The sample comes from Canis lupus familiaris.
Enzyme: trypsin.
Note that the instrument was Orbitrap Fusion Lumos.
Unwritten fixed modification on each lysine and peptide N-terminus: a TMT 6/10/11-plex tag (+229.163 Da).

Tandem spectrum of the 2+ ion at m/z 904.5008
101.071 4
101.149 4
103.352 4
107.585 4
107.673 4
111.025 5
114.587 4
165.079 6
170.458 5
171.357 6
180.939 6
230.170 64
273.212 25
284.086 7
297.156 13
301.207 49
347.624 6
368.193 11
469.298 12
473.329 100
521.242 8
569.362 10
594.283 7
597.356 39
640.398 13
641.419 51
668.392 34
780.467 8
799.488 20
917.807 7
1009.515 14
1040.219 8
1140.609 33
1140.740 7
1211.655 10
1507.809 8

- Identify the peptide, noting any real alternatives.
  APAQAPEN[Deamidated]GTPAPK (very high)

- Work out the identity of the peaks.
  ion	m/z
imm Q	101.071
cleaved tag	230.170
a1+	273.212
PAQ internal	297.156
b1+	301.207
PAQA internal	368.193
b3+	469.298
y2+	473.329
a4+	569.362
b4+	597.356
a5+	640.398
y4+	641.419
b5+	668.392
y6+	799.488
b8+	1009.515
y9+	1140.609
y10+	1211.655
y13+	1507.809

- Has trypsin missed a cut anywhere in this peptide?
  No, none.

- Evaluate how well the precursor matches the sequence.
  Theory gives m/z 904.5014; the error is then -0.6 ppm.